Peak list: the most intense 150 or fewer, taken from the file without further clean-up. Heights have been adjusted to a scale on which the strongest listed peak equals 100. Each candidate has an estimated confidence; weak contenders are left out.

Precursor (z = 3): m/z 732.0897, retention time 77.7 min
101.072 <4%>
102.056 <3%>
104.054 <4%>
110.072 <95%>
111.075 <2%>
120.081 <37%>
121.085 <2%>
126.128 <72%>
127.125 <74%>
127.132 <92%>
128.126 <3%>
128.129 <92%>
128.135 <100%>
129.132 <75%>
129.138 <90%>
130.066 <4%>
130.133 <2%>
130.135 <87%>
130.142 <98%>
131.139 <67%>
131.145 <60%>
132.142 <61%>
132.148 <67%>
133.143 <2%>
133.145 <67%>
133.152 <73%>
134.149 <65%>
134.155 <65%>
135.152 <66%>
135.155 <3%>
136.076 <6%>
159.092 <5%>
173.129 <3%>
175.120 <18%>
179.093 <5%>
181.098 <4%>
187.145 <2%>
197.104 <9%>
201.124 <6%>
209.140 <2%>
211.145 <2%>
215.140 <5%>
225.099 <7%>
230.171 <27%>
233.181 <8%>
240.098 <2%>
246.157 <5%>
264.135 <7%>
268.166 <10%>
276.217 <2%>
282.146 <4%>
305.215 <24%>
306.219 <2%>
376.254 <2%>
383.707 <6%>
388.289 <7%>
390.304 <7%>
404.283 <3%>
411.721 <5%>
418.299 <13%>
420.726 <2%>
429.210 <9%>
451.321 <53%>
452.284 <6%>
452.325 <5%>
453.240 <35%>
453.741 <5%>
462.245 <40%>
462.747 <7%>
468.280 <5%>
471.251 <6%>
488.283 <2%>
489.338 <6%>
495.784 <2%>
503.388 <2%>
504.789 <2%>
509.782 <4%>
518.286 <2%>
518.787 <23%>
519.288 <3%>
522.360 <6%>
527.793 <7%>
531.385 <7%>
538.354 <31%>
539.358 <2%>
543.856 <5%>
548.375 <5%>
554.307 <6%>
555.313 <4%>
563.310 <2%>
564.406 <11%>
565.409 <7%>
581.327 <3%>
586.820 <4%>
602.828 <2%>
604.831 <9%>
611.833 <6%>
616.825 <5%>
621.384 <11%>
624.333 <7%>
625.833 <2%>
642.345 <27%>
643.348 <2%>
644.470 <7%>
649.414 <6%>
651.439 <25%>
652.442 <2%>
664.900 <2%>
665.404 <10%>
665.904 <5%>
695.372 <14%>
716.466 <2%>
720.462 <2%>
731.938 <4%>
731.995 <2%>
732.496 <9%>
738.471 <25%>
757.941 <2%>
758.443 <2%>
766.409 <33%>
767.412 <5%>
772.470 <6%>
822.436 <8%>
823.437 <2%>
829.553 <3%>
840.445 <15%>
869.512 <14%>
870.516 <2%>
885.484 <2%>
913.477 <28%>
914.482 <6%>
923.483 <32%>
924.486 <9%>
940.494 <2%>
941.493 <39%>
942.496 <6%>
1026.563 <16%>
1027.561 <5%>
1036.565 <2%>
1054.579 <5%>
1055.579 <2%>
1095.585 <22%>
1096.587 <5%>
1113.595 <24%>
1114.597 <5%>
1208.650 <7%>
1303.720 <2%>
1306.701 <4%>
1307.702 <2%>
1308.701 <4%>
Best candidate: [TMTpro]-YSSPTTIATVMSLSK[TMTpro], 0.90
PTMs: a TMTpro tag on the N-terminus and a TMTpro tag on K15
Formula: C85[13C]14H166N18[15N]4O30S
Precursor error: +11.9 ppm
Intensity explained: 68%
Bond coverage: 10 of 14
Source protein: Peroxisomal bifunctional enzyme (Ehhadh, Q9DBM2)
Residues: 445-459
Protein's organism: Mus musculus
Observed mass: 2193.247 Da
Stretches of unproven order: P4-T5, A8-V10
Peak identities: 104.054: imm(M), 126.128: tag reporter, 127.125: tag reporter, 127.132: tag reporter, 128.126: tag reporter, 128.129: tag reporter, 128.135: tag reporter, 129.132: tag reporter, 129.138: tag reporter, 130.133: tag reporter, 130.135: tag reporter, 130.142: tag reporter, 131.139: tag reporter, 131.145: tag reporter, 132.142: tag reporter, 132.148: tag reporter, 133.143: tag reporter, 133.145: tag reporter, 133.152: tag reporter, 134.149: tag reporter, 134.155: tag reporter, 135.152: tag reporter, 135.155: tag reporter, 136.076: imm(Y), 305.215: whole tag, 306.219: whole tag isotope, 451.321: y(1), 452.325: y(1) isotope, 468.280: b(1), 538.354: y(2), 539.358: y(2) isotope, 624.333: b(3)-18, 642.345: b(3), 643.348: b(3) isotope, 651.439: y(3), 652.442: y(3) isotope, 720.462: y(4)-18, 738.471: y(4), 822.436: b(5)-18, 823.437: b(5)-18 isotope, 840.445: b(5), 869.512: y(5), 870.516: y(5) isotope, 923.483: b(6)-18, 924.486: b(6)-18 isotope, 941.493: b(6), 942.496: b(6) isotope, 1036.565: b(7)-18, 1054.579: b(7), 1055.579: b(7) isotope, 1208.650: b(9)-18

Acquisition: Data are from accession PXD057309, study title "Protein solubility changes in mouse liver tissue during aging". The analysed material came from Mus musculus. Sample conditions: run type: fraction series; material: liver; fraction: 22. The digestion used trypsin. The measurements used Orbitrap Exploris 480 as the mass spectrometer and HCD for fragmentation.